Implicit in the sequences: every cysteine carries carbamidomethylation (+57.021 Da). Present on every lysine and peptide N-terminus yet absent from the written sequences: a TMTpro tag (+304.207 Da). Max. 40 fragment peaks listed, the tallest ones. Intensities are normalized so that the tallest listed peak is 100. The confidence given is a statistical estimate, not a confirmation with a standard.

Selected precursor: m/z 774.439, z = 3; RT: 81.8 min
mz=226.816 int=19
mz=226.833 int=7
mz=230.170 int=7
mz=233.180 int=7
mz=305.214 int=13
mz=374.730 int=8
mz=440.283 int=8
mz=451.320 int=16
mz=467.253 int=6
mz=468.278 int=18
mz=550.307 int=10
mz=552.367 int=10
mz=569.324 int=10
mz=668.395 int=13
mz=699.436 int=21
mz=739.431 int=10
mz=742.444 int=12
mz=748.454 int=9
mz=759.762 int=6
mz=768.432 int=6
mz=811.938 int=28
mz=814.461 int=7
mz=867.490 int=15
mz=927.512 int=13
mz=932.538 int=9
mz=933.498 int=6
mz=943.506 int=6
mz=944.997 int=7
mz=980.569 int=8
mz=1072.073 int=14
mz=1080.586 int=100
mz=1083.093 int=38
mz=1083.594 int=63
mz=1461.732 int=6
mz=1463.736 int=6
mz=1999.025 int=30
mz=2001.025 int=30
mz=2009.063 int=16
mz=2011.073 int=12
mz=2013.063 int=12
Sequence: YTVAQLLEREDFTK - near certain
Mods: only the fixed ones
Formula: C93[13C]14H171N21[15N]4O31
Calculated monoisotopic mass: 2320.2924 Da
Matched intensity: 33%
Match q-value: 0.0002
Source protein: Tyrosine--tRNA ligase (tyrS, Q6MNQ2)
Precursor neutral mass: 2320.295 Da
Interpreted peaks: {"451.32": "y1", "552.37": "y2", "699.44": "y3", "814.46": "y4", "943.51": "y5", "550.31": "y6 2+", "927.51": "y13 2+", "468.28": "b1", "569.32": "b2", "668.40": "b3", "739.43": "b4", "867.49": "b5", "980.57": "b6", "811.94": "b11 2+", "440.28": "a1", "768.43": "parent-H2O 3+", "305.21": "whole tag"}

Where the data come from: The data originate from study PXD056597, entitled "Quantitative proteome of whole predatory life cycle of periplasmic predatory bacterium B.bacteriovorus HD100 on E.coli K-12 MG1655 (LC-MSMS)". Sample source (organism): Bdellovibrio bacteriovorus HD100. Recorded for this sample: strain: HD100 and K-12 MG1655; material: cell pellet; genotype: wild type; medium: Ca/HEPES buffer. The peptides come from proteins digested with trypsin. Source instrument: Orbitrap Fusion Lumos.